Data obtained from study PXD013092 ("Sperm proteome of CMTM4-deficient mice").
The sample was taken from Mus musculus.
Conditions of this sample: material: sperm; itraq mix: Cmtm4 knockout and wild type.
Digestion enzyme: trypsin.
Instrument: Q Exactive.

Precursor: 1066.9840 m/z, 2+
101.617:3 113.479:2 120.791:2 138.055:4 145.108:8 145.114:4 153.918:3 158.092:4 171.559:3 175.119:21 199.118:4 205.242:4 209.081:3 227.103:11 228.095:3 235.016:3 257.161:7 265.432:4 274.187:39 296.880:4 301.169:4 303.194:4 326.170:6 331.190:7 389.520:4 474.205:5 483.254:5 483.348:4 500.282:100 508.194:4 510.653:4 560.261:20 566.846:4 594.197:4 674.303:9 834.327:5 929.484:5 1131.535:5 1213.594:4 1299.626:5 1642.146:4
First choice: [iTRAQ4plex]-WNDNC[Carbamidomethyl]PSWNTVDPEVR
Reliability: confident
Theoretical neutral mass: 2131.9503 Da | Intensity explained: 74% | Bond coverage: 8 of 15 | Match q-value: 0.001 | Order taken from the database: N2-D3, P6-W8, N9-D12, P13-E14
Annotation:
500.282 y4
274.187 y2
175.119 y1
560.261 b3
227.103 int(PE)
674.303 b4
145.108 whole tag
331.190 b1
257.161 y2-NH3
326.170 int(PEV)
929.484 y8
834.327 b5
483.254 y4-NH3
1299.626 y11
303.194 a1
158.092 y1-NH3